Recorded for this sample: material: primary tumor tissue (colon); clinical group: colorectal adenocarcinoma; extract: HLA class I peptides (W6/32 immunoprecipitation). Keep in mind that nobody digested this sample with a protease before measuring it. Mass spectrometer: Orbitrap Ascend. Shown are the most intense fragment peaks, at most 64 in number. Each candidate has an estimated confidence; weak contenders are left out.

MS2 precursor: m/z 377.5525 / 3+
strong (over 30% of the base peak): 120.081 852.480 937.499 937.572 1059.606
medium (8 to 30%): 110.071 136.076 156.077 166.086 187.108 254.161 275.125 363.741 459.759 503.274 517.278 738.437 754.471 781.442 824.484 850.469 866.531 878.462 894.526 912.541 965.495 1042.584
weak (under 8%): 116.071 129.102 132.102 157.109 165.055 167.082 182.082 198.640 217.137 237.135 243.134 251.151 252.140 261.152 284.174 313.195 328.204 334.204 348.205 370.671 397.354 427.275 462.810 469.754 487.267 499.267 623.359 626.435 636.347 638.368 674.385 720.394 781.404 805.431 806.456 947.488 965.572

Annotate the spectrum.
| m/z | ion |
|---|---|
| 166.086 | y1 |
| 636.347 | y5 |
| 806.456 | y7 |
| 1059.606 | y9 |
| 738.437 | b7 |
| 852.480 | b8 |
| 965.572 | b9 |
| 1042.584 | y9-17 |
| 824.484 | a8 |
| 937.572 | a9 |
| 254.161 | int. PR |
| 120.081 | imm. F |

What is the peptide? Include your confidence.
APRVASRNLF
Chance of being right: 0.95

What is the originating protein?
Putative lipid scramblase CLPTM1 (CLPTM1, O96005), residues 88 to 97.

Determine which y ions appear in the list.
y1, y5, y7 and y9.

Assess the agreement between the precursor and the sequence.
Expected m/z 377.5525; deviation 0.0 ppm.

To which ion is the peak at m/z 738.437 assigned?
For m/z 738.437, the assignment is b7: the first 7 residues (APRVASR), charge 1+.